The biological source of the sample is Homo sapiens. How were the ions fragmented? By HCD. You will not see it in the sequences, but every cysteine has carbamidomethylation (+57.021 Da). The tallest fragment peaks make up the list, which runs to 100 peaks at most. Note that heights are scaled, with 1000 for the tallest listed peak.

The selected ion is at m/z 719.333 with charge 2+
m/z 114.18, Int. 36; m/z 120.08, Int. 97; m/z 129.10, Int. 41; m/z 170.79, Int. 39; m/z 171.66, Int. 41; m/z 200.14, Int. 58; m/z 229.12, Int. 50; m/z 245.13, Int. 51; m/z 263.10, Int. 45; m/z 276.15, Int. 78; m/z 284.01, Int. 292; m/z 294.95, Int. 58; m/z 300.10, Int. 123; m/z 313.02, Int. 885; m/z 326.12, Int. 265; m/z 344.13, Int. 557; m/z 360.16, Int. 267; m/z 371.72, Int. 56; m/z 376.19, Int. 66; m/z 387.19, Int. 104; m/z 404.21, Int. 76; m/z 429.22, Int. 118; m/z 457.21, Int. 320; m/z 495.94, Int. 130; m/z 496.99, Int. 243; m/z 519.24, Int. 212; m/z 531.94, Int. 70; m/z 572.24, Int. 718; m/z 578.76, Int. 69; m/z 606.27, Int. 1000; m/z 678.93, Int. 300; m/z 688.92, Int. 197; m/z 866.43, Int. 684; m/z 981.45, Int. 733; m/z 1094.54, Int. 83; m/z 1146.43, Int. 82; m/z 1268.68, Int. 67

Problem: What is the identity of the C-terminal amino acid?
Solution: K = lysine.

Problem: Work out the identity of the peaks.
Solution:
y2+	276.15
y3+	404.21
y4+	519.24
y5+	606.27
y7+	866.43
y8+	981.45
y9+	1094.54
b3+	344.13
b4+	457.21
b5+	572.24
y1-H2O+	129.10
y3-NH3+	387.19
b3-H2O+	326.12
a4+	429.22
int LD	229.12
int ML	245.13
int DF	263.10
int MLD	360.16
int LDF	376.19
imm. F	120.08

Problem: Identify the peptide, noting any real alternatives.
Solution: [Gln->pyro-Glu]-QTMLDFLSDQEK (firm, 99%)